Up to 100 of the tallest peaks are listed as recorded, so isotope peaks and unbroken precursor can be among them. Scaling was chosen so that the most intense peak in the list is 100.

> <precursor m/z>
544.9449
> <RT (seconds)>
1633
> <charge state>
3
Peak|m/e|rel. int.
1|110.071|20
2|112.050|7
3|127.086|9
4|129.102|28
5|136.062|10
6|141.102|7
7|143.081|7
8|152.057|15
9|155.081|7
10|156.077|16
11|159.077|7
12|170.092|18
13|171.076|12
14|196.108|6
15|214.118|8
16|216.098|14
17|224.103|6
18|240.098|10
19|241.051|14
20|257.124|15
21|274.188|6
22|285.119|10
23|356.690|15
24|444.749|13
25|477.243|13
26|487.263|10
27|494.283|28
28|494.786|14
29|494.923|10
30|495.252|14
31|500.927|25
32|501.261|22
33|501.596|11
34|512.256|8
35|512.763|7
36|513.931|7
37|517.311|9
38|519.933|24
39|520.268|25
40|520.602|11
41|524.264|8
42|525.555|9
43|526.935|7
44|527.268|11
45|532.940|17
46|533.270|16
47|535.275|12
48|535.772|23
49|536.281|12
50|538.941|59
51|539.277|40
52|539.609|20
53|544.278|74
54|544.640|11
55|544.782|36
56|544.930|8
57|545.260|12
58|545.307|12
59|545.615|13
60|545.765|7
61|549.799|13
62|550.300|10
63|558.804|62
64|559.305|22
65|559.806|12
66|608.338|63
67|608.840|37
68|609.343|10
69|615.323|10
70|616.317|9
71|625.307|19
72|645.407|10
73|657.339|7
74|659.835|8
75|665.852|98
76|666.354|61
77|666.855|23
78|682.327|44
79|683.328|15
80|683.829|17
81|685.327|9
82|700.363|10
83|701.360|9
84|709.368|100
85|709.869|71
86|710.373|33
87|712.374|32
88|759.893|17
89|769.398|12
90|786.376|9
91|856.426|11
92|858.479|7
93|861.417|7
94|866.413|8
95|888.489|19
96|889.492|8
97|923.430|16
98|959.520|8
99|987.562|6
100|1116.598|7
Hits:
1. GGTSDVEVNEKKDRV (very strong, 99%)
Mods: none
Formula: C66H113N21O27
Calculated monoisotopic mass: 1631.8115 Da
Precursor mass error: +0.9 ppm
Explained intensity: 50%
Backbone bonds with an ion: 10 of 14
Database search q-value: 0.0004
Organism: Homo sapiens
Residues whose order the peaks leave open: N9-E10, K12-D13, R14-V15
Peak identities: 709.368 -> y12²⁺; 665.852 -> y11²⁺; 709.869 -> y12²⁺ iso1; 608.338 -> y10²⁺; 558.804 -> y9²⁺; 666.354 -> y11²⁺ iso1; 538.941 -> p-H2O³⁺; 539.277 -> p-H2O³⁺ iso1; 608.840 -> y10²⁺ iso1; 710.373 -> y12²⁺ iso2; 494.283 -> y8²⁺; 666.855 -> y11²⁺ iso2; 559.305 -> y9²⁺ iso1; 539.609 -> p-H2O³⁺ iso2; 888.489 -> y7; 759.893 -> y13²⁺; 216.098 -> b3; 494.786 -> y8²⁺ iso1; 444.749 -> y7²⁺; 549.799 -> y9-H2O²⁺; 559.806 -> y9²⁺ iso2; 550.300 -> y9-H2O²⁺ iso1; 700.363 -> y12-H2O²⁺; 609.343 -> y10²⁺ iso2; 645.407 -> y5; 285.119 -> b4-H2O; 517.311 -> y4; 214.118 -> internal-VN; 889.492 -> y7 iso1; 159.077 -> internal-GT; 1116.598 -> y9; 657.339 -> y11-NH3²⁺; 274.188 -> y2; 987.562 -> y8

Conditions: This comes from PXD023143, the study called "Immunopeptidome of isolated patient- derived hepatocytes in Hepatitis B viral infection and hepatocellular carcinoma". The sample material stems from Homo sapiens. Sample conditions: extract: HLA-I bound peptides (immunoprecipitation). The peptides were not produced by a protease digestion step. Which instrument and fragmentation? Orbitrap Fusion Lumos and HCD.